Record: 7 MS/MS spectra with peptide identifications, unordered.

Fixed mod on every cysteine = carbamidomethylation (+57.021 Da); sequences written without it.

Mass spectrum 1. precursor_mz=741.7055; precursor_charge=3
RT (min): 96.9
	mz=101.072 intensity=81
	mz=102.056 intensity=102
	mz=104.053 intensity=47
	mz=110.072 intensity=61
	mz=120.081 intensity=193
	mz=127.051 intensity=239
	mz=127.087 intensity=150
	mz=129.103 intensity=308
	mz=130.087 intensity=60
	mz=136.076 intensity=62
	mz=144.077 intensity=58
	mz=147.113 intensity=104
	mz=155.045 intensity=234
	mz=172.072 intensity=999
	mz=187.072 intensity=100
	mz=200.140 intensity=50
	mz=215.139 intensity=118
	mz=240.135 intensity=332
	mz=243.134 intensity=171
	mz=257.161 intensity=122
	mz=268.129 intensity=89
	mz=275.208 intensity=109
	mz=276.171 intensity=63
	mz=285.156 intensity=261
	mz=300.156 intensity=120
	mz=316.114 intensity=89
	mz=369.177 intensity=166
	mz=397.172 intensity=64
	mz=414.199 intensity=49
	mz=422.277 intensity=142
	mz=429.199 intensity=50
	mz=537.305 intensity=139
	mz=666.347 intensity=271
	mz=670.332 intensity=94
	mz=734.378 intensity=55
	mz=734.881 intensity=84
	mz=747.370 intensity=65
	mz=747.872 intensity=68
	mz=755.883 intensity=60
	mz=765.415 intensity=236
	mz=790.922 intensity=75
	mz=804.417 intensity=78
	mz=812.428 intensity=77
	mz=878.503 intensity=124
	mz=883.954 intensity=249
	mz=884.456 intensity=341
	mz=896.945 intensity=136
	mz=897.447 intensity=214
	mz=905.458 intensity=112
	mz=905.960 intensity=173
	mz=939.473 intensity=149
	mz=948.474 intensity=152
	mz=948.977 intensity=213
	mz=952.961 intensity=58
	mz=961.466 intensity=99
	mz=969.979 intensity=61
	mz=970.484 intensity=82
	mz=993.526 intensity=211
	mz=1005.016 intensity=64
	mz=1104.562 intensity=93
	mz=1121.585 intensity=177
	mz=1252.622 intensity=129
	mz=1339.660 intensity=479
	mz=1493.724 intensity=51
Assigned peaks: immonium Q at 101.07, immonium E at 102.06, immonium M at 104.05, immonium F at 120.08, y1-H2O at 129.10, y1-NH3 at 130.09, a2 at 144.08, y1 at 147.11, b2-NH3 at 155.05, b2 at 172.07, internal EG at 187.07, internal LE-CO at 215.14, internal LE at 243.13, a3 at 257.16, b3-NH3 at 268.13, y2 at 275.21, internal FK at 276.17, b3 at 285.16, internal LEG at 300.16, internal EGE at 316.11, b4-NH3 at 397.17, b4 at 414.20, y3 at 422.28, internal LEGE at 429.20, y4 at 537.31, y5 at 666.35, y11 2+ at 670.33, y12-NH3 2+ at 747.37, y12-NH3 2+ isotope at 747.87, y12 2+ at 755.88, y6 at 765.42, y13 2+ at 812.43, y7 at 878.50, b8 at 884.46, y15-NH3 2+ at 896.95, y15-NH3 2+ isotope at 897.45, y15 2+ at 905.46, y15 2+ isotope at 905.96, y16-NH3 2+ at 961.47, y16 2+ at 969.98, y16 2+ isotope at 970.48, y8 at 993.53, y9-NH3 at 1104.56, y9 at 1121.59, y10 at 1252.62, y11 at 1339.66, y12-NH3 at 1493.72
Candidate: GNLEGELK(carb)SMQDLVEDFKK
P(correct): 0.98
Species: Homo sapiens

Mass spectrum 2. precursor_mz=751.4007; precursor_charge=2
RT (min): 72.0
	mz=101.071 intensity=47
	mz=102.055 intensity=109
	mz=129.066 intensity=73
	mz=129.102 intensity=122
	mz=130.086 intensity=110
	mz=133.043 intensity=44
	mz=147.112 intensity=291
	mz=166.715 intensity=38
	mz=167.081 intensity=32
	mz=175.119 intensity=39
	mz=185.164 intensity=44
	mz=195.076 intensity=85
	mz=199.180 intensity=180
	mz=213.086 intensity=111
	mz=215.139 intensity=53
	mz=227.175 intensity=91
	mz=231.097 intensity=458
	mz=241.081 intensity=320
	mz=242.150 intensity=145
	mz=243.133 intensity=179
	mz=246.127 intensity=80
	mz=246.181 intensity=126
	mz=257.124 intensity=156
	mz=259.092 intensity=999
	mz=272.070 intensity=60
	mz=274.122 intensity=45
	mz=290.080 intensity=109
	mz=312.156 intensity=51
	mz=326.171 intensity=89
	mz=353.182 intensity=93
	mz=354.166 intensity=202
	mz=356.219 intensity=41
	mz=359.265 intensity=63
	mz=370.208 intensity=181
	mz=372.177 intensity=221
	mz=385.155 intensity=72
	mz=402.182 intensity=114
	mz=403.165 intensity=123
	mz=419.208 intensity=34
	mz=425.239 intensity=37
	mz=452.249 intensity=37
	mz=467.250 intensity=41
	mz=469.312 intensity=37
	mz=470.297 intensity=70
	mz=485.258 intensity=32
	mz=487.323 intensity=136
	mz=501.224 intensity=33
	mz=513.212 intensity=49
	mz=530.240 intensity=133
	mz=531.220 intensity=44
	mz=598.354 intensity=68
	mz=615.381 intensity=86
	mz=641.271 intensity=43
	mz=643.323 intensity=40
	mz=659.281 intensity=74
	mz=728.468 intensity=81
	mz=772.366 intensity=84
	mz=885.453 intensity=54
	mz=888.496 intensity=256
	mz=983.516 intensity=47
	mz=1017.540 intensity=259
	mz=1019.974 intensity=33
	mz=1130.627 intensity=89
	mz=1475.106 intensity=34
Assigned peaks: immonium Q at 101.07, a1 at 102.06, y1-H2O at 129.10, y1-NH3 at 130.09, immonium C(cam) at 133.04, y1 at 147.11, internal LL-CO at 199.18, internal EL-CO at 215.14, internal LL at 227.18, a2 at 231.10, b2-H2O at 241.08, internal IQ at 242.15, internal EL at 243.13, internal CI-CO at 246.13, y2 at 246.18, internal QQ at 257.12, b2 at 259.09, internal EC-H2O at 272.07, internal CI at 274.12, internal EC at 290.08, b3-H2O at 354.17, y6-NH3 2+ at 356.22, y3 at 359.27, internal IQQ at 370.21, b3 at 372.18, internal LEC-H2O at 385.16, internal CIQ at 402.18, internal LEC at 403.17, b4-H2O at 467.25, y4-H2O at 469.31, y4-NH3 at 470.30, b4 at 485.26, y4 at 487.32, internal CIQQ at 530.24, internal ECIQ at 531.22, y5-NH3 at 598.35, y5 at 615.38, y6 at 728.47, y7 at 888.50, y8 at 1017.54, y9 at 1130.63
Candidate: EELLECIQQLVK
P(correct): 0.99
Species: Homo sapiens

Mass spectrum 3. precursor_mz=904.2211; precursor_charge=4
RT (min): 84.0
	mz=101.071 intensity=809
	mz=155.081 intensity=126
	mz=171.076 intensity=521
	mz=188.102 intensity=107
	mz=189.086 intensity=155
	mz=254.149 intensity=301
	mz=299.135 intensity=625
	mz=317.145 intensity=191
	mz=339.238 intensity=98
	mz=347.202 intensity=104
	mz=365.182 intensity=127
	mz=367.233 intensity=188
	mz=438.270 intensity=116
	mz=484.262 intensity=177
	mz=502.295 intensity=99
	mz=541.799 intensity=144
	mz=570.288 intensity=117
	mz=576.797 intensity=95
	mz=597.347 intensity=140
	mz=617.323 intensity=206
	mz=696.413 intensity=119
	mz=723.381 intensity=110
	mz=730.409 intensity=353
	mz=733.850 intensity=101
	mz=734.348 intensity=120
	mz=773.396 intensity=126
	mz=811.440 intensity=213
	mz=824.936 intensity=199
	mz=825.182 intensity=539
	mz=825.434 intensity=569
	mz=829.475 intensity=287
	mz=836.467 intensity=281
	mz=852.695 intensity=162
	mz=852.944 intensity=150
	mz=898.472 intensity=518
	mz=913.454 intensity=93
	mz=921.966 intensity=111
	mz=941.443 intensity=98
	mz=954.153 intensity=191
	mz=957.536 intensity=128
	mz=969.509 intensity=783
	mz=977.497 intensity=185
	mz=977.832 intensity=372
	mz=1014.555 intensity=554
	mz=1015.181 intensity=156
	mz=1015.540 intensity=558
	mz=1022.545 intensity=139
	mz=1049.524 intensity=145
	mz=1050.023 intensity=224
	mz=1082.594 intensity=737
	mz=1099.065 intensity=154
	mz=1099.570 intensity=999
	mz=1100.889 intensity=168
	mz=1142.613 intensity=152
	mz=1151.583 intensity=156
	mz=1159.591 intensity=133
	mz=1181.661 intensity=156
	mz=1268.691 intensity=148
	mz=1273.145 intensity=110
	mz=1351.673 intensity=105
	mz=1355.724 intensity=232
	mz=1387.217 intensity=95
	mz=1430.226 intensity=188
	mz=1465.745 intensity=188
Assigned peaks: immonium Q at 101.07, internal PG at 155.08, b2-H2O at 171.08, b2 at 189.09, internal PGV at 254.15, b3-H2O at 299.14, b3 at 317.15, y3 at 347.20, internal PGVI at 367.23, internal PGVIA at 438.27, y4 at 484.26, y10 2+ at 541.80, b6 at 570.29, y5 at 597.35, y6 at 696.41, y7 at 811.44, y31 4+ at 824.94, y31 4+ isotope at 825.18, y31 4+ 2nd isotope at 825.43, y8 at 898.47, y27 3+ at 977.50, y27 3+ isotope at 977.83, y10 at 1082.59, y31 3+ at 1099.57, y12 at 1268.69, y23 2+ at 1273.15, y13 at 1355.72, y26 2+ at 1430.23, y27 2+ at 1465.75
Candidate: STQPGVIASQVLDLRDDEFSVSSVLASDVIHATR at M+1
P(correct): 0.90
Species: Homo sapiens

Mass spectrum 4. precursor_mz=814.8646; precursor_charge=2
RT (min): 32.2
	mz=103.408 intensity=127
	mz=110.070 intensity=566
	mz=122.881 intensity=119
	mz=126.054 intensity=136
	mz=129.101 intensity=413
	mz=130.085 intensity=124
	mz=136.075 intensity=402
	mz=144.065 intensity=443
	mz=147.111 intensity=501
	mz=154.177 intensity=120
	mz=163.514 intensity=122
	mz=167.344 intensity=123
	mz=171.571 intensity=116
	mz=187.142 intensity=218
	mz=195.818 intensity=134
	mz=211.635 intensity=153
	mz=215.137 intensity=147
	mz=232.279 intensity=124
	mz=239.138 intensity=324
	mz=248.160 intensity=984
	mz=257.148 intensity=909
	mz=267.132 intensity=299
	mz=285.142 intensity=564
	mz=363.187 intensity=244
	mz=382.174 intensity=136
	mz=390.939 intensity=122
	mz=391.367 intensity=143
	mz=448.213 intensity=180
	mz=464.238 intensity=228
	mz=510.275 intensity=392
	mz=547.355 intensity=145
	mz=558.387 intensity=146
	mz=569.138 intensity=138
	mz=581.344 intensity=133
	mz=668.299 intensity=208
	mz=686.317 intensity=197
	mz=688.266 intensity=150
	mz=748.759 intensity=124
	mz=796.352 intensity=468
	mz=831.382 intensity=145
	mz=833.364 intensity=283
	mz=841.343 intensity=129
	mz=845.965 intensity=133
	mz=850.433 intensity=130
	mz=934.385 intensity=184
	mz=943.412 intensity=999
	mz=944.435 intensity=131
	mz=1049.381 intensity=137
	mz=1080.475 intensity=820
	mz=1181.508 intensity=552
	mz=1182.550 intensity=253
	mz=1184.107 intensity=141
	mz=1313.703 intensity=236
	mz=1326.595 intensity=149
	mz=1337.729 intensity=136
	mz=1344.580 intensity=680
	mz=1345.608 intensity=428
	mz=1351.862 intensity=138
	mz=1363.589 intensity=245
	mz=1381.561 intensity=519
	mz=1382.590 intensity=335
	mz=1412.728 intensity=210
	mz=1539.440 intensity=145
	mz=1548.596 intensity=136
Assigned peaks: immonium H at 110.07, y1-H2O at 129.10, y1-NH3 at 130.09, immonium Y at 136.08, a1 at 144.07, y1 at 147.11, y2 at 248.16, a2 at 257.15, b2-H2O at 267.13, b2 at 285.14, y3 at 363.19, b3 at 448.21, y4 at 464.24, b5-H2O at 668.30, b5 at 686.32, y7 at 796.35, y8 at 943.41, y9 at 1080.48, y10 at 1181.51, y11-H2O at 1326.60, y11 at 1344.58, b11-H2O at 1363.59, b11 at 1381.56
Candidate: (ac)-EIYTHFTCATDTK
P(correct): 0.99

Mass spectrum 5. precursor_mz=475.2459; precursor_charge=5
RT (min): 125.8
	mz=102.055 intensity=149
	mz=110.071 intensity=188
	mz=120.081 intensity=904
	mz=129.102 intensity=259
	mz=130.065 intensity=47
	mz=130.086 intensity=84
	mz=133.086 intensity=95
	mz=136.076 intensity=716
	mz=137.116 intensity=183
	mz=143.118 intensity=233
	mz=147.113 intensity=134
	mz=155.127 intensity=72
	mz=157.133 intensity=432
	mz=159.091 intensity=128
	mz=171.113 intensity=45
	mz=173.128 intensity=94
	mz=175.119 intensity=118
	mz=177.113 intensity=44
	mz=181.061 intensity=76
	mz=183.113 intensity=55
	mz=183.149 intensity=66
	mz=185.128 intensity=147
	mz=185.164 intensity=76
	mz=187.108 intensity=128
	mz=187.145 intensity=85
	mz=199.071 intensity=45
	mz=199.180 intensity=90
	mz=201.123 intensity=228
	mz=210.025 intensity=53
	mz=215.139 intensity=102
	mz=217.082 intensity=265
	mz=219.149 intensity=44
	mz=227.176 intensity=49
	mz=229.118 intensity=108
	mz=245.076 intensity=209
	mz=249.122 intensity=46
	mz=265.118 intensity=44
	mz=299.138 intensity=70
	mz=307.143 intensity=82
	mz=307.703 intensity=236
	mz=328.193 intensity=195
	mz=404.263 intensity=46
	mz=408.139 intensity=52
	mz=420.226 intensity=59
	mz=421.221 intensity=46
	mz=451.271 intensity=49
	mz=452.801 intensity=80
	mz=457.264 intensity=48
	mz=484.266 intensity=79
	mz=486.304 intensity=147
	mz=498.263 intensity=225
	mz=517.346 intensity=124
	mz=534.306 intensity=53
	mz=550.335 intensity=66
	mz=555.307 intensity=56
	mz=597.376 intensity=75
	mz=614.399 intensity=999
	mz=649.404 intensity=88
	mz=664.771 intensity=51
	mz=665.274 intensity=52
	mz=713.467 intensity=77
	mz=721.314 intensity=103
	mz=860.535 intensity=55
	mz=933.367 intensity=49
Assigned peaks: immonium E at 102.06, immonium H at 110.07, immonium F at 120.08, y1-H2O at 129.10, y1-NH3 at 130.09, immonium Y at 136.08, y1 at 147.11, a2 at 157.13, b2 at 185.13, internal LD-CO at 201.12, internal DE-CO at 217.08, internal LD at 229.12, internal DE at 245.08, internal FT at 249.12, y5 2+ at 307.70, y3 at 404.26, internal DEY at 408.14, y4 at 517.35, y5-NH3 at 597.38, y5 at 614.40, y6 at 713.47, y7 at 860.54
Candidate: ALDEYYDKHFTEFVPLRTK
P(correct): 0.90
Species: Homo sapiens

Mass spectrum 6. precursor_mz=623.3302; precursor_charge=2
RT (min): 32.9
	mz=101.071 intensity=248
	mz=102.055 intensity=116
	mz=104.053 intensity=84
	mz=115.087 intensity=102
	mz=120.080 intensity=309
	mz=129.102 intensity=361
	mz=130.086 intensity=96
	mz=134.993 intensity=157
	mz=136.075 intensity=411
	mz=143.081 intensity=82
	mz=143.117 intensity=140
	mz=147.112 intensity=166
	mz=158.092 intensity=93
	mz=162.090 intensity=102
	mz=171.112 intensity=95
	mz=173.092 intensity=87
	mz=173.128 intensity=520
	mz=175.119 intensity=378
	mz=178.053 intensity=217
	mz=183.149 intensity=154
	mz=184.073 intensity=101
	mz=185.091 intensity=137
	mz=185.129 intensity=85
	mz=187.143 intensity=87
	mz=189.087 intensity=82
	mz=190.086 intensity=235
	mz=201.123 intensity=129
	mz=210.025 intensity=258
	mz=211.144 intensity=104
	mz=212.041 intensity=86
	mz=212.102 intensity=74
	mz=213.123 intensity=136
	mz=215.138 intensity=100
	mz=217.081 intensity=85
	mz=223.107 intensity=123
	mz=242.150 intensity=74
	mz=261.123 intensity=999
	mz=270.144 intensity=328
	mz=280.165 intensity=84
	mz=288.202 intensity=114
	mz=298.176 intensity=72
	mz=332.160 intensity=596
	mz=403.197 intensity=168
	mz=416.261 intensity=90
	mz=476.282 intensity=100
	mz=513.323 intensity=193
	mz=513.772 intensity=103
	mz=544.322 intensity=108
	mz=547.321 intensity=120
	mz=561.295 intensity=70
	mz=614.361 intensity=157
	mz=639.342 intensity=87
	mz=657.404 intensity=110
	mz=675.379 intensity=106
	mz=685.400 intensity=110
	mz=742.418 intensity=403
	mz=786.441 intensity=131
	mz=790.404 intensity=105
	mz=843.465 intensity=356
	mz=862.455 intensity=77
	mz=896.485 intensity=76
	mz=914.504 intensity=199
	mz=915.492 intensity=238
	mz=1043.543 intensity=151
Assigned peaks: immonium F at 120.08, y1-NH3 at 158.09, a1 at 162.09, y1 at 175.12, b1 at 190.09, internal IAG at 242.15, b2 at 261.12, internal ATP at 270.14, b3 at 332.16, b4 at 403.20, y4 at 416.26, y6 at 614.36, y7 at 685.40, y8 at 742.42, y9 at 843.47, y10 at 914.50
Candidate: (ac)-FAAATGATPIAGR
P(correct): 0.99

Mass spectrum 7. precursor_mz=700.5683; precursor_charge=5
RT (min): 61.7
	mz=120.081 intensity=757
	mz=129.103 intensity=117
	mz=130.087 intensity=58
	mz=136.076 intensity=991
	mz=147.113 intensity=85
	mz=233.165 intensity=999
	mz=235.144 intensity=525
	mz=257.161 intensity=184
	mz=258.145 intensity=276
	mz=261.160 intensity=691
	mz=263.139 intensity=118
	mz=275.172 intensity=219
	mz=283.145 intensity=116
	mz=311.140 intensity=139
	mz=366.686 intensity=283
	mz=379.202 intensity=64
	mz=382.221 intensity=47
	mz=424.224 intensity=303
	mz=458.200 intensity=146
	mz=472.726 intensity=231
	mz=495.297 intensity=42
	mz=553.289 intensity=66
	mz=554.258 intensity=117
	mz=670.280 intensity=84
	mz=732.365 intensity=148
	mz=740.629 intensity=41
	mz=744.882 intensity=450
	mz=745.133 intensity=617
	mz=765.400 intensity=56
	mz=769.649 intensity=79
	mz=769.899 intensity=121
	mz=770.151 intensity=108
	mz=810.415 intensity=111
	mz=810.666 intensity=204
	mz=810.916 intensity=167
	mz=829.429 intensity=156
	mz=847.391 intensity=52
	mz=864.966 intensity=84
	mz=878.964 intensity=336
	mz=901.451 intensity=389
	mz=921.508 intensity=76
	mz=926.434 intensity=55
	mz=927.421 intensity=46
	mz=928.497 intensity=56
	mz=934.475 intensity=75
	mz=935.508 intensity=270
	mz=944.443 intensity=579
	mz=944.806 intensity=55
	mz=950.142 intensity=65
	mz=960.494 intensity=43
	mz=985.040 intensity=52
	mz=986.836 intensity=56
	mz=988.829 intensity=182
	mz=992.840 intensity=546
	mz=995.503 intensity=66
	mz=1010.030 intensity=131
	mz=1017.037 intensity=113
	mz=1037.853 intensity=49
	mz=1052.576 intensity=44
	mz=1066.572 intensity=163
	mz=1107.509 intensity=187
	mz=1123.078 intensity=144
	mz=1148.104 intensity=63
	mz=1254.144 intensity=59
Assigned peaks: immonium F at 120.08, y1-H2O at 129.10, y1-NH3 at 130.09, immonium Y at 136.08, y1 at 147.11, a2 at 233.17, internal YV-CO at 235.14, y2-H2O at 257.16, y2-NH3 at 258.15, b2 at 261.16, internal YV at 263.14, y2 at 275.17, internal FY-CO at 283.15, internal FY at 311.14, y6 2+ at 366.69, internal PQR at 382.22, b3 at 424.22, internal DGRE at 458.20, y8 2+ at 472.73, y9 2+ at 554.26, internal PDGRED at 670.28, y6 at 732.37, y7 at 847.39, y8-H2O at 926.43, y8-NH3 at 927.42, y8 at 944.44, y24 3+ at 960.49, y25 3+ at 992.84, y17 2+ at 995.50, y9 at 1107.51
Candidate: LFYVPQRPYMTLGTLRDQVIYPDGREDQK
P(correct): 0.90
Species: Homo sapiens

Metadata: The biological material was derived from Homo sapiens. The digestion used trypsin. Acquired with HCD fragmentation.